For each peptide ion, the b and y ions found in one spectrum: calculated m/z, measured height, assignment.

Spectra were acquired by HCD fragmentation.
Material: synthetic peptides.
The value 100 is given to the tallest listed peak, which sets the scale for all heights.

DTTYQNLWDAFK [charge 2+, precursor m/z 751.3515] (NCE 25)
147.113	21	y1
217.082	18	b2
294.181	26	y2
318.130	20	b3
365.218	23	y3
480.245	41	y4
481.193	8	b4
511.259	9	y8++
592.790	19	y9++
609.251	8	b5
643.314	27	y10++
666.325	60	y5
693.838	2	y11++
723.294	7	b6
779.409	27	y6
836.378	16	b7
893.452	91	y7
1021.510	100	y8
1184.573	69	y9
1208.522	4	b10
1285.621	28	y10

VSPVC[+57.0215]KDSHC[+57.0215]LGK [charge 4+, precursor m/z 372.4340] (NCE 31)
147.113	25	y1
159.113	56	y3++
187.108	35	b2
204.134	50	y2
284.160	5	b3
307.658	19	y5++
317.218	19	y3
351.174	38	y6++
368.836	2	y9+++
401.858	2	y10+++
408.687	5	y7++
428.534	9	b11+++
434.209	77	y11+++
463.220	10	y12+++
472.735	19	y8++
477.249	48	y4
552.750	100	y9++
602.284	55	y10++
614.308	14	y5
650.810	10	y11++
701.340	20	y6
816.367	39	y7
944.462	19	y8
1104.492	6	y9

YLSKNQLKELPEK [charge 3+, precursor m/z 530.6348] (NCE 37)
147.113	40	y1
276.155	11	y2
277.155	24	b2
364.187	3	b3
367.695	1	b6++
372.219	3	y6++
373.208	100	y3
428.761	1	y7++
486.292	26	y4
488.285	1	b8++
549.811	18	y9++
552.806	5	b9++
606.325	4	b5
609.348	4	b10++
613.859	16	y10++
615.335	19	y5
657.375	83	y11++
657.874	67	b11++
713.917	20	y12++
734.383	5	b6
743.430	22	y6
847.467	4	b7
856.514	13	y7
984.572	5	y8
1098.615	12	y9

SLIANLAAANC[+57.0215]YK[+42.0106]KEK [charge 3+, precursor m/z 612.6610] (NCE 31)
147.113	8	y1
201.123	65	b2
276.155	4	y2
314.207	18	b3
404.250	10	y3
499.287	2	b5
506.250	7	y7++
541.769	18	y8++
574.356	5	y4
577.287	27	y9++
612.806	50	y10++
669.348	41	y11++
726.369	51	y12++
737.419	38	y5
761.888	100	y13++
818.430	74	y14++
897.450	16	y6
1011.493	27	y7
1082.530	42	y8
1153.567	68	y9
1224.604	51	y10
1337.688	4	y11

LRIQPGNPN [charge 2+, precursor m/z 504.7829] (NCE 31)
133.061	5	y1
230.114	96	y2
383.277	4	b3
390.230	6	b7++
498.231	11	y5
511.335	41	b4
665.409	15	b6
779.452	100	b7